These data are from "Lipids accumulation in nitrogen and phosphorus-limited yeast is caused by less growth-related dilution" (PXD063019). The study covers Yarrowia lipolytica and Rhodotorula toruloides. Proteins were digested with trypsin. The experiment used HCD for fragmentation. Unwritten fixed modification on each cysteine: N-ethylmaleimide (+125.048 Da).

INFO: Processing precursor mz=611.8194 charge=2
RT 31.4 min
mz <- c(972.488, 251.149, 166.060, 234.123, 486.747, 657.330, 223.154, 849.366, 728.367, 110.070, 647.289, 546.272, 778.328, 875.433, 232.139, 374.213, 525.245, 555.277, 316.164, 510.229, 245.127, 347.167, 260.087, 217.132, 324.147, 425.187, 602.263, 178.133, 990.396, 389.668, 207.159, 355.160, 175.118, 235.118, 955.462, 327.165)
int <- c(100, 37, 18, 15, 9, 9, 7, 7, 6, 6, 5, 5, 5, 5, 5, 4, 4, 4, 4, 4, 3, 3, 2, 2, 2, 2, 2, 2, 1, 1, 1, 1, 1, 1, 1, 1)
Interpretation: IHPFAPADQAR - firm
Modifications: none | Molecular formula: C55H83N17O15 | Calculated monoisotopic mass: 1221.6255 Da | Bonds covered: 7 of 10 | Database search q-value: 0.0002 | Neutral mass: 1221.624 Da | Residues the ladder does not order: P6-D8, Q9-A10
Fragment ions: 110.07 = Imm-H | 175.12 = y1+ | 217.13 = internal-PF-CO | 223.15 = a2+ | 235.12 = internal-HP | 245.13 = internal-PF | 251.15 = b2+ | 316.16 = internal-PFA | 355.16 = internal-APAD | 374.21 = y3+ | 486.75 = y9++ | 546.27 = y10-H2O++ | 555.28 = y10++ | 657.33 = y6+ | 728.37 = y7+ | 875.43 = y8+ | 955.46 = y9-NH3+ | 972.49 = y9+